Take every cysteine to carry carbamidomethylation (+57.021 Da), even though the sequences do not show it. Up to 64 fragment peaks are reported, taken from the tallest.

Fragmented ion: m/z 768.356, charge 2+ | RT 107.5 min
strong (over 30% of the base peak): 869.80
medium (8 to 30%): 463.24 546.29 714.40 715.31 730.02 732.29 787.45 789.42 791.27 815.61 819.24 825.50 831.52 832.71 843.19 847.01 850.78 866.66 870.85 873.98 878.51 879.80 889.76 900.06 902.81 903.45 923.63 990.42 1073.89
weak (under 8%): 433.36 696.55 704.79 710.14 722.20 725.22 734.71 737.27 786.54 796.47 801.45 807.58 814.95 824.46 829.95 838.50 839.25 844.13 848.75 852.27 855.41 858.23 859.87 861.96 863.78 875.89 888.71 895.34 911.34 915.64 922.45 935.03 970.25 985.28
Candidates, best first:
  DGLFISNGPGDPSLM[Oxidation] (fairly confident)
Chemical formula: C66H102N16O24S; Bond coverage: 6 of 14
Identified fragments:
463.24 → y4
732.29 → y7
789.42 → y8
903.45 → y9
990.42 → y10
433.36 → b4
546.29 → b5
787.45 → b8-NH3

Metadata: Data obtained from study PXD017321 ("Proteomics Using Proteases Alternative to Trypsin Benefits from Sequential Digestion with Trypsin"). Source organism: Schizosaccharomyces pombe OY26. Recorded for this sample: strain: oy26; material: whole cell lysate; extract: in-gel digest with AspN. Cleaved with Asp-N. For these measurements the instrument was LTQ Orbitrap Elite and fragmentation was done by CID. Fragment tolerance: 0.5 m/z.